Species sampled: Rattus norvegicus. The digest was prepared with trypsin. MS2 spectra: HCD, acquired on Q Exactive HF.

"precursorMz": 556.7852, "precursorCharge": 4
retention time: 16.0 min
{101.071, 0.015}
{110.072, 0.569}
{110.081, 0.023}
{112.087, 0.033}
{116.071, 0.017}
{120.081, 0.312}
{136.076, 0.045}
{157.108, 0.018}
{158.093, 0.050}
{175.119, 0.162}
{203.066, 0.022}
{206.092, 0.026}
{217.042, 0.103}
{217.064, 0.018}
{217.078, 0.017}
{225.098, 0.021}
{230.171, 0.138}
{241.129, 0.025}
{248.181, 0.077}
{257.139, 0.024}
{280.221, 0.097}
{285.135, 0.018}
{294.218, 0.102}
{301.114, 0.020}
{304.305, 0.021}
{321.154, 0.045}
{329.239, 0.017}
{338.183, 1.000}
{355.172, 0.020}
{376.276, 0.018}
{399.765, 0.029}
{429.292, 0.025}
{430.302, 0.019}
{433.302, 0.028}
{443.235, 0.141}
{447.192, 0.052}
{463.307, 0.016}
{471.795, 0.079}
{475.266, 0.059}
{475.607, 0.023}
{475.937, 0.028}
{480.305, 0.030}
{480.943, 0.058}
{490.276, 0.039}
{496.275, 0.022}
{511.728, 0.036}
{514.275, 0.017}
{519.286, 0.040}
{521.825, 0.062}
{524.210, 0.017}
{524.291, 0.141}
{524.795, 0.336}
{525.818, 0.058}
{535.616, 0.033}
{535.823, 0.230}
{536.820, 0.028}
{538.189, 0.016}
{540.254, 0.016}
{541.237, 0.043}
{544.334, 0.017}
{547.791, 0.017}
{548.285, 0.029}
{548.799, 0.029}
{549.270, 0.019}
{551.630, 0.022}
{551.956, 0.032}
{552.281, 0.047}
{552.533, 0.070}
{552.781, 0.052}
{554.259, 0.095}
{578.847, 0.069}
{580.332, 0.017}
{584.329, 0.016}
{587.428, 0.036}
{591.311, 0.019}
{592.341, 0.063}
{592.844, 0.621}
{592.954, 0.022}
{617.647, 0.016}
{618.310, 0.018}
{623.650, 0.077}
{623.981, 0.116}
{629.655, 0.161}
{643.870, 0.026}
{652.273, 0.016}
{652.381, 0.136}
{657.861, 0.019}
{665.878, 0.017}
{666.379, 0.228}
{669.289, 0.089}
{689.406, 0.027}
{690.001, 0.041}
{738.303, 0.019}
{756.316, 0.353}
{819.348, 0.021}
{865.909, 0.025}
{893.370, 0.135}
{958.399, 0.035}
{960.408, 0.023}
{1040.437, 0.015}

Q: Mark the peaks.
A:
y2 338.183
b7++ 592.844
imm(H) 110.072
y6 756.316
imm(F) 120.081
b6++ 535.823
b8++ 666.379
y1 175.119
b13+++ 629.655
intact tag 230.171
y7 893.370
b1++ 294.218
y4 554.259
y5 669.289
b5++ 471.795
precursor-NH3++++ 552.533
precursor-NH3++++ M+1 552.781
y7++ 447.192
y1-NH3 158.093
precursor-H2O++++ 552.281
imm(Y) 136.076
y2-NH3 321.154
b10+++ 519.286
b9+++ 490.276
b1 587.428
imm(R-NH3) 112.087
b3++ 399.765
int. FH-CO 257.139
int. SD 203.066
y14++ 819.348
int. HS 225.098
b12+++ 591.311
b8-NH3++ 657.861
y6-H2O 738.303
y1-H2O 157.108
int. FH 285.135
b7-NH3++ 584.329
imm(Q) 101.071
y8 1040.437

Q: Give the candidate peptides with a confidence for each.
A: [TMT6plex]-K[TMT6plex]PNSGQNFHSDTDYR 0.99

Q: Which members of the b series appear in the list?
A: b1, b3, b5, b6, b7, b8, b9, b10, b12 and b13.